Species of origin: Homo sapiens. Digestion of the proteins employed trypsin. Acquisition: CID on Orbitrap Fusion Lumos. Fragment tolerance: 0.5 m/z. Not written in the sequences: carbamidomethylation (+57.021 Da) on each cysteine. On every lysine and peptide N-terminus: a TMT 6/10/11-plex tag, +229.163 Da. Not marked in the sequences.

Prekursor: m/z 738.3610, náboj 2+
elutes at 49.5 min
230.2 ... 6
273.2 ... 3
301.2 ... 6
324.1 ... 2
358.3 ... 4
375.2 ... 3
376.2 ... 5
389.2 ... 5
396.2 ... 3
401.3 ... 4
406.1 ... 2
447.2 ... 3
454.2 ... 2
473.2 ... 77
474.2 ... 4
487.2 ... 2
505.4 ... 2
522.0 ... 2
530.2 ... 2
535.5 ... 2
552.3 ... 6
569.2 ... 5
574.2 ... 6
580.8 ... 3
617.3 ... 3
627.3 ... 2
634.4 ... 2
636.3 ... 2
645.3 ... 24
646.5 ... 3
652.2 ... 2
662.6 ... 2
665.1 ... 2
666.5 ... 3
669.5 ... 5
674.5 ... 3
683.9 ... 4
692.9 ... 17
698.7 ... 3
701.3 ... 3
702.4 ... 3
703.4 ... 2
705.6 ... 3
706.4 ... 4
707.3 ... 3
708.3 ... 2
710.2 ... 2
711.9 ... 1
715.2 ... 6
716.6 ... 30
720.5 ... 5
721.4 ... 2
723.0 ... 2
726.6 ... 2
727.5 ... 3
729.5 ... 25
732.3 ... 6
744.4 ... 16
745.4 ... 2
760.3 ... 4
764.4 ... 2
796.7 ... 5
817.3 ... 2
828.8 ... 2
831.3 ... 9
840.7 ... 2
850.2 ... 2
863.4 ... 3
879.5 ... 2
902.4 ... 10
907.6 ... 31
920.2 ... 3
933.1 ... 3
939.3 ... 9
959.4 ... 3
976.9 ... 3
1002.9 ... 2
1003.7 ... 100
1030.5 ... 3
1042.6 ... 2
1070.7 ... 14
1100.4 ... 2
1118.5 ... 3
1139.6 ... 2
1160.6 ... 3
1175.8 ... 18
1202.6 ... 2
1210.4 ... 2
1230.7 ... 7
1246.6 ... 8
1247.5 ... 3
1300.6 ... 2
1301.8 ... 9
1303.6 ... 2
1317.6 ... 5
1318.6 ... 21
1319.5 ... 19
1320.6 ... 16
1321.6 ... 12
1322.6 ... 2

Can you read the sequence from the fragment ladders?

The neutral mass calculated from the precursor m/z 738.3610 and charge 2+ is 1474.707 Da.

y series, read from the C-terminus, beginning at water plus a proton (19.018):
y? 406.1: +387.1 = residues not identified by this step
y? 569.2: +163.1 = Y
y? 732.3: +163.1 = Y
y? 831.3: +99.0 = V
y? 902.4: +71.1 = A
y? 1003.7: +101.3 = T
y? 1118.5: +114.8 = D
y? 1175.8: +57.3 = G
From the last y ion to the intact peptide (MH+): 299.9 = A with the terminal +229.16

b series, read from the N-terminus, starting from a proton (1.007):
b1 301.2: +300.2 = A with the terminal +229.16
b2 358.3: +57.1 = G
b3 473.2: +114.9 = D
b4 574.2: +101.0 = T
b5 645.3: +71.1 = A
b6 744.4: +99.1 = V
b7 907.6: +163.2 = Y
b8 1070.7: +163.1 = Y
b9 1230.7: +160.0 = C(+57.02)
b10 1301.8: +71.1 = A
The last b ion falls 155.9 short of MH+ minus water, which corresponds to R

The peptide that matches is AGDTAVYYCAR, with a calculated mass of 1474.708 Da.

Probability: 99%
Ions assigned: 273.2 (a1+), 301.2 (b1+), 358.3 (b2+), 389.2 (y3-NH3+), 406.1 (y3+), 473.2 (b3+), 474.2 (b3+ isotope), 552.3 (y4-NH3+), 569.2 (y4+), 574.2 (b4+), 617.3 (a5+), 645.3 (b5+), 646.5 (b5+ isotope), 715.2 (y5-NH3+), 729.5 (precursor-H2O++), 732.3 (y5+), 744.4 (b6+), 745.4 (b6+ isotope), 831.3 (y6+), 879.5 (a7+), 902.4 (y7+), 907.6 (b7+), 1003.7 (y8+), 1070.7 (b8+), 1100.4 (y9-H2O+), 1118.5 (y9+), 1175.8 (y10+), 1230.7 (b9+), 1301.8 (b10+)